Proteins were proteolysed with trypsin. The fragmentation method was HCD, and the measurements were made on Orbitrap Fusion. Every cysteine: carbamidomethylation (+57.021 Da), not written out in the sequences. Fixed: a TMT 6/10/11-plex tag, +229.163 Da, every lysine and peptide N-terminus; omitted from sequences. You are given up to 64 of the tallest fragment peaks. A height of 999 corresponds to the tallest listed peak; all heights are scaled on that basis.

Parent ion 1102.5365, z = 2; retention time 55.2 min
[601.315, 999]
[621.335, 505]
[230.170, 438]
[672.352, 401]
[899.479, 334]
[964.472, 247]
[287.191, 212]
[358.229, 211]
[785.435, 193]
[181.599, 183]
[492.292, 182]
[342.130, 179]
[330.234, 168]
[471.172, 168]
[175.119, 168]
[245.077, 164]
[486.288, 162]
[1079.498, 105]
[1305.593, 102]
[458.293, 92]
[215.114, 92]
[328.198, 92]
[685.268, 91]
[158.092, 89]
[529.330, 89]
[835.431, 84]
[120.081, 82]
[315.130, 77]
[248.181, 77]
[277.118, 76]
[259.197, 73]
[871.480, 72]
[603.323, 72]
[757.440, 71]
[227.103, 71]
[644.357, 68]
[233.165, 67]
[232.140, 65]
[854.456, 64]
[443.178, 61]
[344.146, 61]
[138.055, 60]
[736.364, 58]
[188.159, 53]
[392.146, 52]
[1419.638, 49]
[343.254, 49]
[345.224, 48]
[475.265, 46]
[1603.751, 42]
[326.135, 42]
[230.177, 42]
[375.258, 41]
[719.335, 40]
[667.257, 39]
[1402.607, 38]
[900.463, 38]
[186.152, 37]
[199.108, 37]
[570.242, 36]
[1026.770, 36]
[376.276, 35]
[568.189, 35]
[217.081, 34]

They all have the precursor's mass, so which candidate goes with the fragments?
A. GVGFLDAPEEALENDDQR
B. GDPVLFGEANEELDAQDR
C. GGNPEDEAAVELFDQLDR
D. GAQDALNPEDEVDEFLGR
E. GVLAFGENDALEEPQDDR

Option D: GAQDALNPEDEVDEFLGR. Tally of matched b and y ions: 2 for A, 2 for B, 3 for C, 19 for D and 2 for E.

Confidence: 0.99
Peak labels: b4 601.32, y5 621.34, intact tag 230.17, b5 672.35, b7 899.48, y8 964.47, b1 287.19, b2 358.23, b6 785.44, y4 492.29, PED internal 342.13, a2 330.23, PEDE internal 471.17, y1 175.12, ED internal 245.08, b3 486.29, y9 1079.50, y11 1305.59, a3 458.29, y2-NH3 215.11, y3-NH3 328.20, PEDEVD internal 685.27, y1-NH3 158.09, y7 835.43, Imm-F 120.08, AQD internal 315.13, EF internal 277.12, a1 259.20, a7 871.48, y5-H2O 603.32, a6 757.44, PE internal 227.10, a5 644.36, y2 232.14, DEV internal 344.15, y6 736.36, DEF internal 392.15, y12 1419.64, y3 345.22, y4-NH3 475.27, y14 1603.75, DEV-H2O internal 326.14, y6-NH3 719.34, y12-NH3 1402.61, PE-CO internal 199.11, PEDEV internal 570.24, ED-CO internal 217.08